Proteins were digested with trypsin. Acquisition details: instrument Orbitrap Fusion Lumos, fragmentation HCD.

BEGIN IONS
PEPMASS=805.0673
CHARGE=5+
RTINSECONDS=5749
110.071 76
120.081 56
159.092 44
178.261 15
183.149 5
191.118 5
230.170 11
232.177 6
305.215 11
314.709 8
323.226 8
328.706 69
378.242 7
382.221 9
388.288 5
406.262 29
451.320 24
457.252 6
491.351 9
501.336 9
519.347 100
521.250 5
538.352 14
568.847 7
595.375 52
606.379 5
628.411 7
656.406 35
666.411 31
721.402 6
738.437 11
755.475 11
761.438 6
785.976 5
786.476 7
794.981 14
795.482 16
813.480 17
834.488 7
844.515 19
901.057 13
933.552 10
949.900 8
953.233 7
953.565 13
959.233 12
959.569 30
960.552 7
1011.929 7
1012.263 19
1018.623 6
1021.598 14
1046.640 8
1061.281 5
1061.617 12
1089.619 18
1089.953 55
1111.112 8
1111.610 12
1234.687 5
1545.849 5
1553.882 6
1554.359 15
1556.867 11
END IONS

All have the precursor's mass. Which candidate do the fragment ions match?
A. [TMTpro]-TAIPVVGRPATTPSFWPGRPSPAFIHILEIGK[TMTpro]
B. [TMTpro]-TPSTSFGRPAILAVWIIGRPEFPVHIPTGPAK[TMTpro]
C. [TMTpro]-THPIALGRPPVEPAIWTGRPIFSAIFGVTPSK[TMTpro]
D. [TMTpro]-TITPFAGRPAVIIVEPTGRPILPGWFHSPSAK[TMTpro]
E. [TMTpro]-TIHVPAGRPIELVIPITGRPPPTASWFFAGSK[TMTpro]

Option E: [TMTpro]-TIHVPAGRPIELVIPITGRPPPTASWFFAGSK[TMTpro]. Match counts for b and y ions: 2 for A, 2 for B, 5 for C, 3 for D and 20 for E.

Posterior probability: 99%
Fragment matches: 110.071: imm H; 120.081: imm F; 159.092: imm W; 305.215: cleaved tag; 328.706: b3++; 378.242: b4++; 382.221: int. PAGR; 406.262: b1; 451.320: y1; 491.351: a2; 501.336: b2-H2O; 519.347: b2; 538.352: y2; 568.847: b8++; 595.375: y3; 628.411: a3; 656.406: b3; 666.411: y4; 738.437: b11++; 755.475: b4; 785.976: b12-H2O++; 786.476: b12-H2O++ iso1; 794.981: b12++; 795.482: b12++ iso1; 813.480: y5; 844.515: b13++; 901.057: b14++; 959.233: b25+++; 959.569: b25+++ iso1; 960.552: y6; 1089.619: y28+++; 1089.953: y28+++ iso1; 1111.112: y18++; 1111.610: y18++ iso1